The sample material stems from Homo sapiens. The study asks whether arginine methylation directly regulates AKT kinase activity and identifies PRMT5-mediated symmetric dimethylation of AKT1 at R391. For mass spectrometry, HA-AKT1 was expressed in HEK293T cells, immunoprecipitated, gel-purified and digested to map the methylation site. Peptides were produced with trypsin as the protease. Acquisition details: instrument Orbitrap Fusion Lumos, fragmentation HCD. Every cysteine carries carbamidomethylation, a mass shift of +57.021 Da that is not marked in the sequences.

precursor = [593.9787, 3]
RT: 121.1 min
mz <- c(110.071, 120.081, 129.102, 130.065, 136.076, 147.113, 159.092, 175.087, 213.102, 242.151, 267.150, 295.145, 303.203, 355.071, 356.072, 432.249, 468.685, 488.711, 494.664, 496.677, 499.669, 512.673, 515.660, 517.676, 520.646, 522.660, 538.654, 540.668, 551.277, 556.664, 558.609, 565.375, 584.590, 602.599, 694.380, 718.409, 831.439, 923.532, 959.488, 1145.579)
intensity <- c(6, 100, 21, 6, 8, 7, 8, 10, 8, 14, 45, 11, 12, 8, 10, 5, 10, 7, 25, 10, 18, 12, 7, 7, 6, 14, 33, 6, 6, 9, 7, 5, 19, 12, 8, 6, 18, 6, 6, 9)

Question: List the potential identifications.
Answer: FFAGIVWQHVYEK[Formyl]K
Reliability: probable, 90%
Other possibilities: none

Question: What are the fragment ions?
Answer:
imm. H	110.071
imm. F	120.081
y(1)-H2O	129.102
imm. Y	136.076
y(1)	147.113
imm. W	159.092
AGI internal	242.151
a(2)	267.150
b(2)	295.145
y(2)	303.203
y(3)	432.249
VWQH internal	551.277
y(5)	694.380
y(6)	831.439
y(7)	959.488
y(8)	1145.579